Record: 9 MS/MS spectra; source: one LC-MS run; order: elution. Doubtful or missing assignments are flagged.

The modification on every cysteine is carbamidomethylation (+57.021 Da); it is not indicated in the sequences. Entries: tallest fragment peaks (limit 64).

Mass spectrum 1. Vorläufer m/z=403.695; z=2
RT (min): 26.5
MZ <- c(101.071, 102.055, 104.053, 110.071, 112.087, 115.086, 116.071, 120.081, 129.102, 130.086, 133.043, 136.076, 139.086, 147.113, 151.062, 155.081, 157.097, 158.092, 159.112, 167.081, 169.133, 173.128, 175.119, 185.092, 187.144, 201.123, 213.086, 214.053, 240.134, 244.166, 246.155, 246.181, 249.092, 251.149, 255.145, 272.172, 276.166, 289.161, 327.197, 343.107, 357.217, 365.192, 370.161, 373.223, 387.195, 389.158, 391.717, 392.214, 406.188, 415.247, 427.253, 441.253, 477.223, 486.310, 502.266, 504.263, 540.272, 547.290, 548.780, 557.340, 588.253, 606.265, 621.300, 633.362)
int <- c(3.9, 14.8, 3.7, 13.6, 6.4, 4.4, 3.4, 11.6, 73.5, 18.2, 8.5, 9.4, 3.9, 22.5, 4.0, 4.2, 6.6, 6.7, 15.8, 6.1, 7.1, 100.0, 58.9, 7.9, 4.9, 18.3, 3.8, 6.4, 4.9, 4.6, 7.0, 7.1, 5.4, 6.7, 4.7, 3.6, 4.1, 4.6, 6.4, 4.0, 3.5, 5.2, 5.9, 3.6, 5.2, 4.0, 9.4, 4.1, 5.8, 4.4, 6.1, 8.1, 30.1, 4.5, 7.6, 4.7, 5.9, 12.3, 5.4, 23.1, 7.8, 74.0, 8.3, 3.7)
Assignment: SLEACAR
ID confidence: 0.85
PTMs: only the fixed ones
Bonds covered: 5 of 6
Protein's organism: Mus musculus
Neutral mass: 805.375 Da
Fragment annotation: y1 175.12, y2 246.16, y3 406.19, y4 477.22, y5 606.27, b2 201.12, y1-17 158.09, y3-17 389.16, y5-18 588.25, a2 173.13, Imm-E 102.06, Imm-R-17 112.09, Imm-C(cam) 133.04

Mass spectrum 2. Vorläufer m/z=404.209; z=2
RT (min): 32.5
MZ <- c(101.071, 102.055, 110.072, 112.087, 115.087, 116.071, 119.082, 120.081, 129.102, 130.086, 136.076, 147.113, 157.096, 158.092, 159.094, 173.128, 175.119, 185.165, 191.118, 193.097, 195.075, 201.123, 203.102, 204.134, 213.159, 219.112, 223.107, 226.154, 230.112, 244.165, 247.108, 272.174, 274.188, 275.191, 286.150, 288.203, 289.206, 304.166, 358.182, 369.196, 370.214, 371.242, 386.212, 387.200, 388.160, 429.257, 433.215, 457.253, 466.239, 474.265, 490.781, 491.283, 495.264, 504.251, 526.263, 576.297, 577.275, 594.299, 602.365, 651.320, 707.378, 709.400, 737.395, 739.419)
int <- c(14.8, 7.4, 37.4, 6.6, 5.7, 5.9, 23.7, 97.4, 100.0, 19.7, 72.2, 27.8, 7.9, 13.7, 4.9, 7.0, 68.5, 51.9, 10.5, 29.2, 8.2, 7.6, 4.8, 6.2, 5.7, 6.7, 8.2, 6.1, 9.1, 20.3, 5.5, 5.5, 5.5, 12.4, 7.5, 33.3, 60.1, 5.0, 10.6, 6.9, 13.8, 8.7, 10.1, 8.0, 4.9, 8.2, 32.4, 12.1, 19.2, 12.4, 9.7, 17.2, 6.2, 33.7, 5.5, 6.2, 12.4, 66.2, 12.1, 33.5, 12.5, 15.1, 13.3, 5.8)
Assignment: GVFAGNSR
ID confidence: 0.50
Neutral mass: 806.403 Da
Fragment annotation: y1 175.12, y4 433.22, y5 504.25, y6 651.32, b2 157.10, b3 304.17, y1-17 158.09, y3-18 358.18, a2 129.10, Imm-R-17 112.09, Imm-F 120.08

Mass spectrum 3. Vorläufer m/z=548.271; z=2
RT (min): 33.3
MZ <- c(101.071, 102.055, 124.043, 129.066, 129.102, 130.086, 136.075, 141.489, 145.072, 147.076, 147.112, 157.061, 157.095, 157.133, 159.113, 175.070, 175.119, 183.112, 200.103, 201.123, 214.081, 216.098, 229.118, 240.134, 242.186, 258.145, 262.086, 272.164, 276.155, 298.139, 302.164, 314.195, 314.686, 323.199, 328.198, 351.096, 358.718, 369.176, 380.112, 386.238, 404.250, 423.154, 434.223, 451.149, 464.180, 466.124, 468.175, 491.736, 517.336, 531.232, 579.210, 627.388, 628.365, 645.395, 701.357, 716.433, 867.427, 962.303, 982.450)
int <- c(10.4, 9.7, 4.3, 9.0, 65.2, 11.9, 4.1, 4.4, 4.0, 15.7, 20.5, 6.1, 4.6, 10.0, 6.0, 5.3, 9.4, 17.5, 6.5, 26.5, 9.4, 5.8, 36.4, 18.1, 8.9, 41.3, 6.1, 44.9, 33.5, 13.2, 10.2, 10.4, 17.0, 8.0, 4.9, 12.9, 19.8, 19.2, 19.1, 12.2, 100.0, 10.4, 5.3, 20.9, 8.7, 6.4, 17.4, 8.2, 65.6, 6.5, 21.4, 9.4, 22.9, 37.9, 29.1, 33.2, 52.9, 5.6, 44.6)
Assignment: no confident match
Neutral mass: 1094.527 Da

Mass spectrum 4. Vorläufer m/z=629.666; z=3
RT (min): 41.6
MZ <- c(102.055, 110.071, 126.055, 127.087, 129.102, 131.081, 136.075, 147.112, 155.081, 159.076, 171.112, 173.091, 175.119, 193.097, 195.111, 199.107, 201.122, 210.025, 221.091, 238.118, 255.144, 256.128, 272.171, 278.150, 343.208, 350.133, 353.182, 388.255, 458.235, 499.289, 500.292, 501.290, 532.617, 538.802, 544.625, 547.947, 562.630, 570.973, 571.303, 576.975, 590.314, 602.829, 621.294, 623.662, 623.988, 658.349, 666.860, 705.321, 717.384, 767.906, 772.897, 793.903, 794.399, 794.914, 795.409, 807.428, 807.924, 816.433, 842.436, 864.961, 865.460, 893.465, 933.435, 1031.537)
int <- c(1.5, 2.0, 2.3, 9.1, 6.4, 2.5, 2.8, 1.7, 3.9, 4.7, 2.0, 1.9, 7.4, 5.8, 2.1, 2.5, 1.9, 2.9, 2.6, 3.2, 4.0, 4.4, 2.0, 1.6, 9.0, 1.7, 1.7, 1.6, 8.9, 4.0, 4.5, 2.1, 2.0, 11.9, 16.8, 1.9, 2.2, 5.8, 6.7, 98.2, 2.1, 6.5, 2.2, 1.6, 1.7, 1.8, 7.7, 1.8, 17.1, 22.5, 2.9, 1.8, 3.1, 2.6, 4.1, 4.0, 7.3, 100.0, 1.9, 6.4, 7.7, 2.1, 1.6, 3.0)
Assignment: unknown
Neutral mass: 1885.976 Da

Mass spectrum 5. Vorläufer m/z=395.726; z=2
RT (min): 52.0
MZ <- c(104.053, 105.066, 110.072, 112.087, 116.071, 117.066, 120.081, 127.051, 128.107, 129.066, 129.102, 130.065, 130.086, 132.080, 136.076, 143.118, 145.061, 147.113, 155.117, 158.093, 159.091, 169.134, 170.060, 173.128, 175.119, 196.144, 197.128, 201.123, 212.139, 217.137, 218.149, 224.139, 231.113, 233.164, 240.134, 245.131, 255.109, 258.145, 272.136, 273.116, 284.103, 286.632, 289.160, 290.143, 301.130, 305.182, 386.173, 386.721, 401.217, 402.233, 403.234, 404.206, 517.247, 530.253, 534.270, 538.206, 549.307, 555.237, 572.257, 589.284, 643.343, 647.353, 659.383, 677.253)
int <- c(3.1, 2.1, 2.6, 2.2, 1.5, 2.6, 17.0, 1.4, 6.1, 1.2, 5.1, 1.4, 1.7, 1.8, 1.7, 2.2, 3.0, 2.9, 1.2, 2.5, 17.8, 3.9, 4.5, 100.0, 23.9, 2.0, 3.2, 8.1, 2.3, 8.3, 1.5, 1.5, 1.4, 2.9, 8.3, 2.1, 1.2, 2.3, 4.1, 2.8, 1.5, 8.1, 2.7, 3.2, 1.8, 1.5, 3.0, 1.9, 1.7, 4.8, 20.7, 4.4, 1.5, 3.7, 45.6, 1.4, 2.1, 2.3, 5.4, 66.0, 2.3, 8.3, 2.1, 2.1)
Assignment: QIFPSAK
ID confidence: 0.85
PTMs: none
Bonds covered: 5 of 6
Protein's organism: Mus musculus
Neutral mass: 789.437 Da
Fragment annotation: y1 147.11, y2 218.15, y3 305.18, y4 402.23, y5 549.31, y1-18 129.10, y1-17 130.09, y2-17 201.12, b2-18 224.14, precursor-18^2 386.72, Imm-F 120.08

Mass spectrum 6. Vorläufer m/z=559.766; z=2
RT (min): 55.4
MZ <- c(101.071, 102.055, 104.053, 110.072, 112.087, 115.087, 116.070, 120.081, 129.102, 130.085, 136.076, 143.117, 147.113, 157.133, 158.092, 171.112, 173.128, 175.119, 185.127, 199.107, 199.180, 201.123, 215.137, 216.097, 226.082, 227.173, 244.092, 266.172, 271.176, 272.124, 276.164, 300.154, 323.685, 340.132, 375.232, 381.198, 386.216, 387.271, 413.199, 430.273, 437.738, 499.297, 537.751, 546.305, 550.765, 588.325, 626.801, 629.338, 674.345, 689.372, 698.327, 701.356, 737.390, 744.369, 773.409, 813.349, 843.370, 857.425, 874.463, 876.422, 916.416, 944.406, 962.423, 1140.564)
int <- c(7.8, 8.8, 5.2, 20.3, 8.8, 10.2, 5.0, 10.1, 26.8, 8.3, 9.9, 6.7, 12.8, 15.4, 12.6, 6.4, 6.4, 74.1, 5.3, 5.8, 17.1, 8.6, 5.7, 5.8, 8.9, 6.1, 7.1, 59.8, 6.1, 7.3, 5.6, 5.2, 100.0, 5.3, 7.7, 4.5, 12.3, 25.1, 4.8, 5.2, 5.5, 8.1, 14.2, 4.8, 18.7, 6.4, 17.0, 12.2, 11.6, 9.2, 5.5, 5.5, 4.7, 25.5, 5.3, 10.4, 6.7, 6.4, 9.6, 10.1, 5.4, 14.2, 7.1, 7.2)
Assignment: NQAMADALER
ID confidence: 0.25
Neutral mass: 1117.517 Da
Fragment annotation: y1 175.12, y6 674.35, y8 876.42, b9 944.41, y1-17 158.09, b2-17 226.08, a9 916.42, precursor-18^2 550.77, Imm-Q 101.07, Imm-E 102.06, Imm-M 104.05, Imm-R-17 112.09

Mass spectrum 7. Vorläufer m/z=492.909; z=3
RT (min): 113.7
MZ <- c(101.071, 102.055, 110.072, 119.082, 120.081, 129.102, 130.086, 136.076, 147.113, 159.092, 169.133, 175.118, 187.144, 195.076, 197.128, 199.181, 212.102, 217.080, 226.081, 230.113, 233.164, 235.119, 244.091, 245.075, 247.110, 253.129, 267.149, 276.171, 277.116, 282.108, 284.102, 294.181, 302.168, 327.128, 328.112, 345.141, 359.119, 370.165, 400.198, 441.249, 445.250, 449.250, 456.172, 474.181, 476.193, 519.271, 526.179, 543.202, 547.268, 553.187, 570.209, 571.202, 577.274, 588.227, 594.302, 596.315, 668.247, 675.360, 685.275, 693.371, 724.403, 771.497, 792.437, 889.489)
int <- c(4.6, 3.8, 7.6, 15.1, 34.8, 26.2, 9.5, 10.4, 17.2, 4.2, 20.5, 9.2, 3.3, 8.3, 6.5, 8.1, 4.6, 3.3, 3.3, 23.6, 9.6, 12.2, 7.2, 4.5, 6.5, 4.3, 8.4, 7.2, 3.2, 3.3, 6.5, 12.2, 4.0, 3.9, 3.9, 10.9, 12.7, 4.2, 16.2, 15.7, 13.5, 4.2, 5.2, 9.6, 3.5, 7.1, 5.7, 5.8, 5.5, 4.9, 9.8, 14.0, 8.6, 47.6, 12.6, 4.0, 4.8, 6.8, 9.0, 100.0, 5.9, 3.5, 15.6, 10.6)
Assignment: no reliable match
Neutral mass: 1475.705 Da

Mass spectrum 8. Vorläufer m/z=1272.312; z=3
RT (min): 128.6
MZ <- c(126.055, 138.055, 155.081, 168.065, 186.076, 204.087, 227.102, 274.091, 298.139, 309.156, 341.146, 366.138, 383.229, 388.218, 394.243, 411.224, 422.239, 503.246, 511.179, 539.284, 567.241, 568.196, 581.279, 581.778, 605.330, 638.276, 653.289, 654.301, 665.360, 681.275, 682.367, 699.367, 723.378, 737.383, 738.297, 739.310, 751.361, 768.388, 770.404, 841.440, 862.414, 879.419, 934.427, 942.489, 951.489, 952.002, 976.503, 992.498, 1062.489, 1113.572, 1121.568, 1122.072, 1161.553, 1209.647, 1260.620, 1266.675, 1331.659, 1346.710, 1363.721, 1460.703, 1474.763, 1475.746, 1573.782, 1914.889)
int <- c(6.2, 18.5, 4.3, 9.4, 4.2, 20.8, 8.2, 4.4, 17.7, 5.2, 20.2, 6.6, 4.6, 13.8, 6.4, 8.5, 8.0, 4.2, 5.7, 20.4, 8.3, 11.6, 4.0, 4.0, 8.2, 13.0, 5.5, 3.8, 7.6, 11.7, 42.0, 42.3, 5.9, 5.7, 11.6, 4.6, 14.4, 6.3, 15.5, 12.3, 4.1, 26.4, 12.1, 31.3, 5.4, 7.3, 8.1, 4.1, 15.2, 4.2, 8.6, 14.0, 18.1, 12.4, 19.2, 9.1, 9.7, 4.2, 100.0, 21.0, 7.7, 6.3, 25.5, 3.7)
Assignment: unassigned
Neutral mass: 3813.914 Da

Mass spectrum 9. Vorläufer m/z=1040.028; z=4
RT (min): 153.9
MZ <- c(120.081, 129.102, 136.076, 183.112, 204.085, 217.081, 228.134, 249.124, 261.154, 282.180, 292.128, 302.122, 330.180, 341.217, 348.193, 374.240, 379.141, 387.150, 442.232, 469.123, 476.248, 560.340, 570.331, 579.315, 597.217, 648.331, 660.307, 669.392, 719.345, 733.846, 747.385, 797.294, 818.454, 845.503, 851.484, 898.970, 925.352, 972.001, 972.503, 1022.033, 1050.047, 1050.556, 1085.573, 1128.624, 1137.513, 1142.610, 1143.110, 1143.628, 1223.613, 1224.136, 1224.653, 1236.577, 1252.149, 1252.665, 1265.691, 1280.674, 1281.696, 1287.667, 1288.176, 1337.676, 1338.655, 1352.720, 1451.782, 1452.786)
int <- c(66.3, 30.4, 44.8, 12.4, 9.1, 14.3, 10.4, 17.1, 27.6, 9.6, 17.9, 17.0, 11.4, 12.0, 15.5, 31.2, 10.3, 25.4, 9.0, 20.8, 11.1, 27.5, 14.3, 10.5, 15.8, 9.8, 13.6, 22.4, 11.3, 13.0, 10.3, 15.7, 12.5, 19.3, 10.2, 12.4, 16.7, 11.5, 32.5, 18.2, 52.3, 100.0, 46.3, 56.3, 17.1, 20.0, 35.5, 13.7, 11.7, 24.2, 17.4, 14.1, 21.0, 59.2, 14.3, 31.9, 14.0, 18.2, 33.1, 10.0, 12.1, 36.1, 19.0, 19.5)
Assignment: unknown
Neutral mass: 4156.083 Da

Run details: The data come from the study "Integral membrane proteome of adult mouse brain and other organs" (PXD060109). Organism of origin: Mus musculus. Experimental condition: genotype: wild type; material: forebrain; extract: integral membrane fraction (carbonate-extracted); time: adult. Enzymatic digestion was performed using trypsin.